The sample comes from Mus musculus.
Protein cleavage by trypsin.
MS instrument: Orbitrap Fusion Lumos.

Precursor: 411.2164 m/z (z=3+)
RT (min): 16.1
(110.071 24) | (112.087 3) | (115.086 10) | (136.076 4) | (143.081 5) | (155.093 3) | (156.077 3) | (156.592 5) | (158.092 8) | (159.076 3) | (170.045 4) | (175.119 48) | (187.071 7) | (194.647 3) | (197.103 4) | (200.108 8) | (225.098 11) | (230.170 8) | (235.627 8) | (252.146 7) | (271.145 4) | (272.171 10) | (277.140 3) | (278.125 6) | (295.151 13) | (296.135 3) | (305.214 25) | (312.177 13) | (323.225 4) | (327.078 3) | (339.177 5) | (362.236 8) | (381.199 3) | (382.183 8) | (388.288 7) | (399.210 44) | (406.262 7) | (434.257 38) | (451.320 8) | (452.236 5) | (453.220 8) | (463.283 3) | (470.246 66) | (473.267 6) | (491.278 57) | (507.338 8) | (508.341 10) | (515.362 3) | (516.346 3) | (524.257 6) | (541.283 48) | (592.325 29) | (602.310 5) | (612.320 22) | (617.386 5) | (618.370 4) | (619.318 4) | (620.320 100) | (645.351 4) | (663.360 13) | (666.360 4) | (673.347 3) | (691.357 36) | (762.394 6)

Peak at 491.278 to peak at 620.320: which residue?
A gap of 129.042 fits glutamate (E), residue mass 129.043.

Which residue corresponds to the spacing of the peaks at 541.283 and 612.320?
The gap is 71.037, which matches alanine (A), residue mass 71.037.

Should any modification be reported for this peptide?
Yes, the following: a TMTpro tag on the N-terminus.

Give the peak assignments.
620.32,b(3)
470.25,y(4)
491.28,b(2)
175.12,y(1)
541.28,y(5)
399.21,y(3)
434.26,b(1)
691.36,b(4)
592.33,a(3)
305.21,intact tag
110.07,imm H
612.32,y(6)
312.18,y(2)
663.36,a(4)
295.15,y(2)-NH3
225.10,internal SH
115.09,internal AA-CO
382.18,y(3)-NH3
158.09,y(1)-NH3
200.11,y(3)^2+
453.22,y(4)-NH3
235.63,y(4)^2+
406.26,a(1)
187.07,internal GE
762.39,b(5)
473.27,b(2)-H2O
524.26,y(5)-NH3
278.13,internal ASH-H2O
143.08,internal AA
452.24,y(4)-H2O
602.31,b(3)-H2O
156.59,y(2)^2+
271.15,y(5)^2+
197.10,internal SH-CO
296.14,internal ASH
673.35,b(4)-H2O
112.09,imm R-NH3
463.28,a(2)
159.08,internal AS
381.20,y(3)-H2O

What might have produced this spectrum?
[+304.2071]-EGEAAASHR - very high

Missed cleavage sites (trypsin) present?
None were missed.

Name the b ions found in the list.
b1, b2, b3, b4 and b5.